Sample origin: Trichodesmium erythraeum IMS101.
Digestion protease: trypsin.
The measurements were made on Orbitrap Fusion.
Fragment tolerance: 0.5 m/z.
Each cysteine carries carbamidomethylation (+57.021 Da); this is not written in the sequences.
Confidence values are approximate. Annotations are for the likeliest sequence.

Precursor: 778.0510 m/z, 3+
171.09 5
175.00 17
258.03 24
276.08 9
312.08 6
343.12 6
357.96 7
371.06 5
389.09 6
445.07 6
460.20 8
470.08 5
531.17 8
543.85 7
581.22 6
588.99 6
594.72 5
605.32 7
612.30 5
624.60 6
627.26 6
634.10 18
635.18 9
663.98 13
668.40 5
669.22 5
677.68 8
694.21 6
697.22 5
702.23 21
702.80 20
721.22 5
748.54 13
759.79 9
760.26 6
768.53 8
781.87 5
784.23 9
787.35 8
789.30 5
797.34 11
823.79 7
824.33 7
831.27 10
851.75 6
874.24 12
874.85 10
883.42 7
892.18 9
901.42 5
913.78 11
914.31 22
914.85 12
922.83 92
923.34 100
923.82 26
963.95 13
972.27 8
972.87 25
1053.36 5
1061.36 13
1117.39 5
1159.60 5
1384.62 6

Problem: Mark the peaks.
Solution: 445.07: y3 +NRR, 1061.36: y9, 531.17: y9^2, 588.99: y10^2 +D, 702.23: y12^2 +NI, 759.79: y13^2 +D, 823.79: y14^2 +Q, 874.24: y15^2 +T, 923.34: y16^2 +P, 972.87: y17^2 +V, 276.08: b3 +SST, 389.09: b4 +I, 913.78: y16-H2O^2, 258.03: b3-H2O, 371.06: b4-H2O, 668.40: b7-H2O, 797.34: b8-NH3, 627.26: b12-H2O^2, 460.20: a5, 901.42: a9, 175.00: y1 or b2, 963.95: y17-NH3^2 or y17-H2O^2

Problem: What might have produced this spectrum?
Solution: SSTIVPTQDNIDSAELSENRR 0.99

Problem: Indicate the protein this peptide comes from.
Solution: Beta-lactamase-like (Tery_2865, Q110N6), residues 7 to 27.

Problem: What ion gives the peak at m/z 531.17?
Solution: Identity of m/z 531.17: y9^2 - the last 9 residues (SAELSENRR), charge 2+.